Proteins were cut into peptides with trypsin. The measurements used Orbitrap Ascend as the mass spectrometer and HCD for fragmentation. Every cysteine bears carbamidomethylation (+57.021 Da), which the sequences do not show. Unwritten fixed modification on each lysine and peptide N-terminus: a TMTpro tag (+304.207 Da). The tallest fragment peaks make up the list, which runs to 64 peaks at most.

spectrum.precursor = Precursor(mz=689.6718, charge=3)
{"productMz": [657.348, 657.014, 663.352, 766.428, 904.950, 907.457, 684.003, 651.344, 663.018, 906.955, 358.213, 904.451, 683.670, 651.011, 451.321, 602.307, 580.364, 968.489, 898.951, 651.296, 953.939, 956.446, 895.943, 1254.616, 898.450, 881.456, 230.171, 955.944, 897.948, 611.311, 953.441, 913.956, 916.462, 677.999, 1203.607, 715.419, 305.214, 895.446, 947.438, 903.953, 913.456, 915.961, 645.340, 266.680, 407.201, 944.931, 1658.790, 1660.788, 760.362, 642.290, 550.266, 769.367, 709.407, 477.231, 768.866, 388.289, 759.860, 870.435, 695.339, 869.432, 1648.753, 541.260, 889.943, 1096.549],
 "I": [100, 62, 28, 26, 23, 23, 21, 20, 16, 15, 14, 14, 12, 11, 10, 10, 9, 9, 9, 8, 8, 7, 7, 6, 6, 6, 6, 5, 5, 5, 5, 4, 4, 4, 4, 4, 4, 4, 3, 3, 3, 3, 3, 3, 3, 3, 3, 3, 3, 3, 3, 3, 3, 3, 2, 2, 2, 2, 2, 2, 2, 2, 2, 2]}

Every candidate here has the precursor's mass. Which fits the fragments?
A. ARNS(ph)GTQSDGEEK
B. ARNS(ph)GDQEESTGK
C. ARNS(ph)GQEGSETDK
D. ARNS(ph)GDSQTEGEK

Result: A, ARNS(ph)GTQSDGEEK. How many b and y ions does each candidate match? 12 for A, 4 for B, 4 for C and 7 for D.

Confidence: 0.99
Interpreted peaks:
- b2²⁺, 266.680
- tag ion, 305.214
- b4-H3PO4²⁺, 358.213
- b4²⁺, 407.201
- y1, 451.321
- b6-H2O²⁺, 477.231
- b7-H2O²⁺, 541.260
- b7²⁺, 550.266
- y2, 580.364
- b9-H3PO4²⁺, 602.307
- b9-H2O²⁺, 642.290
- b9²⁺, 651.296
- p-H3PO4³⁺, 657.014
- p-H3PO4³⁺ iso1, 657.348
- p-H2O³⁺, 683.670
- p-NH3³⁺, 684.003
- b11-H3PO4²⁺, 695.339
- y3, 709.407
- b4-H3PO4, 715.419
- b12-H3PO4²⁺, 759.860
- b12-H3PO4²⁺ iso1, 760.362
- y4, 766.428
- y5, 881.456
- y6, 968.489
- y7, 1096.549
- b9-H3PO4, 1203.607
- y9, 1254.616